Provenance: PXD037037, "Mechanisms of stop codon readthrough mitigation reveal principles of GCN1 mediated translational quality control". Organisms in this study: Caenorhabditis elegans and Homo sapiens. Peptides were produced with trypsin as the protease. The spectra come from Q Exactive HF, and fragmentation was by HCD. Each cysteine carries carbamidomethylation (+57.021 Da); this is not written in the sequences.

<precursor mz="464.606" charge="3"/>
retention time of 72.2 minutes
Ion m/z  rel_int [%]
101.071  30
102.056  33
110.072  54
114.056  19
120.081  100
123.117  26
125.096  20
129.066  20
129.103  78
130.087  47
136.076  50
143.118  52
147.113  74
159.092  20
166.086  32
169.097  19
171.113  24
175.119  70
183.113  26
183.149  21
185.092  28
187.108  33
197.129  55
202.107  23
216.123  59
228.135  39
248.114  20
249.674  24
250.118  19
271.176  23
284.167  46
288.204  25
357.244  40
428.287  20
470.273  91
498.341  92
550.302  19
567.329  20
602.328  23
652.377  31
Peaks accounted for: Imm-E 102.06; y(1) 175.12; y(4)²⁺ 249.67; y(2)-NH3 271.18; b(5)²⁺ 284.17; y(2) 288.20; b(4) 470.27; y(4) 498.34; b(5)-NH3 550.30; b(5) 567.33
Peptide: IREAPPTEPLLR, 90%
Modified residues: none | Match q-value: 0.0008 | Protein's organism: Caenorhabditis elegans | Measured neutral mass: 1390.796 Da | Order taken from the database: I1-A4, P6-E8, P9-L10